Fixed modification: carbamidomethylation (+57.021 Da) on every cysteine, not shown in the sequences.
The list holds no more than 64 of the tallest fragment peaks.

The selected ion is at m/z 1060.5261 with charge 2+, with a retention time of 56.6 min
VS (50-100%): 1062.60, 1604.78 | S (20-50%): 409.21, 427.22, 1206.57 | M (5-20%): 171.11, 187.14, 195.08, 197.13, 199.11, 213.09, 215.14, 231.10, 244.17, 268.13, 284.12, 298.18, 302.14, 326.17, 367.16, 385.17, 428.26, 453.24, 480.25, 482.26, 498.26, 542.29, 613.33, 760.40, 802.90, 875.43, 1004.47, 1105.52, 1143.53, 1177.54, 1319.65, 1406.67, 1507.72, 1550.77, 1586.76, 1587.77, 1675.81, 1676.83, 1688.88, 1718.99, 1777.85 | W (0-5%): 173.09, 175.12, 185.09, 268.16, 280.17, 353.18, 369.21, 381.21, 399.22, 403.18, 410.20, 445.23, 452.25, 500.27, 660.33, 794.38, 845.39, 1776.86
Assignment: ETITAPTSLTTEDFANPSPK, 0.99
Mass error: +2.6 ppm
Explained intensity: 58%
From protein: NADH dehydrogenase [ubiquinone] 1 beta subcomplex subunit 11, mitochondrial (NP15.6, Q9V3L7)
Residues: 37-56
Termini: one end was not made by the enzyme
Ion assignments:
* 244.17 = y_2 +PK
* 428.26 = y_4 +PS
* 542.29 = y_5 +N
* 760.40 = y_7 +FA
* 875.43 = y_8 +D
* 1004.47 = y_9 +E
* 1105.52 = y_10 +T
* 1206.57 = y_11 +T
* 1319.65 = y_12 +L
* 660.33 = y_12++
* 1406.67 = y_13 +S
* 1604.78 = y_15 +PT
* 802.90 = y_15++
* 1675.81 = y_16 +A
* 1776.86 = y_17 +T
* 231.10 = b_2 +ET
* 445.23 = b_4 +IT
* 613.33 = b_6 +AP
* 1507.72 = b_14
* 1586.76 = y_15-H2O
* 1587.77 = y_15-NH3
* 794.38 = y_15-NH3++
* 213.09 = b_2-H2O
* 326.17 = b_3-H2O
* 427.22 = b_4-H2O
* 498.26 = b_5-H2O
* 171.11 = int. PT-CO
* 173.09 = int. TA
* 185.09 = int. PS
* 187.14 = int. TI-CO
* 197.13 = int. TI-H2O
* 199.11 = int. PT
* 215.14 = int. TI
* 399.22 = int. PTSL
* 500.27 = int. PTSLT
* 1676.83 = y_16 M+1
* 1777.85 = y_17 M+1

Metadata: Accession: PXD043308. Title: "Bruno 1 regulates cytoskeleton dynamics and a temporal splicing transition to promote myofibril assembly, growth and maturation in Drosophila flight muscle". The sample analysed here came from Drosophila melanogaster. Sample conditions: material: flight muscle. Digestion of the proteins employed trypsin. Acquisition details: instrument Q Exactive HF, fragmentation HCD.